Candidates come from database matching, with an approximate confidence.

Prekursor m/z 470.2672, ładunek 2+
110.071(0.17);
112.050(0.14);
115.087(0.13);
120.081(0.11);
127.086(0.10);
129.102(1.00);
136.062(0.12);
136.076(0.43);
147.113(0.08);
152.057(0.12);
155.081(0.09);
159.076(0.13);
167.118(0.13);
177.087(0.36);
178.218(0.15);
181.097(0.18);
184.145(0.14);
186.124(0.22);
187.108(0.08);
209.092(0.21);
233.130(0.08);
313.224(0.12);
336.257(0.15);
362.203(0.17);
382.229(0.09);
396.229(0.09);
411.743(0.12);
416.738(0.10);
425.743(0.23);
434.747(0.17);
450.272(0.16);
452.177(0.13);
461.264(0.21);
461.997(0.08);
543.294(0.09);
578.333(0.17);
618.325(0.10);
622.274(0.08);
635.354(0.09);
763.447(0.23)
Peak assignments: 177.087 (y2) | 362.203 (y4) | 209.092 (b2) | 450.272 (b4) | 578.333 (b5) | 635.354 (b6) | 763.447 (b7) | 382.229 (b7^2) | 425.743 (b8^2) | 159.076 (y2-H2O) | 618.325 (b6-NH3) | 416.738 (b8-H2O^2) | 181.097 (a2) | 461.264 (p-H2O^2)
Ranking:
1) [Gln->pyro-Glu]-QPKLQGKSA: 0.99
Modified residues: cyclisation to pyroglutamate on the N-terminus
Molecular formula: C41H70N12O13
Precursor error: +1.4 ppm
Share of listed intensity explained: 36%
Cleavages seen: 6 of 8
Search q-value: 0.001
Protein match: RNA cytosine C(5)-methyltransferase NSUN2 (NSUN2, Q08J23)
Location: 439-447
Taxon: Homo sapiens
Order taken from the database: Q1-P2, K3-L4

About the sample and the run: The sample is from Homo sapiens. Recorded for this sample: extract: HLA-I bound peptides (immunoprecipitation). Take into account that no protease digestion was applied to these peptides. Instrument and fragmentation method: Orbitrap Fusion Lumos, HCD.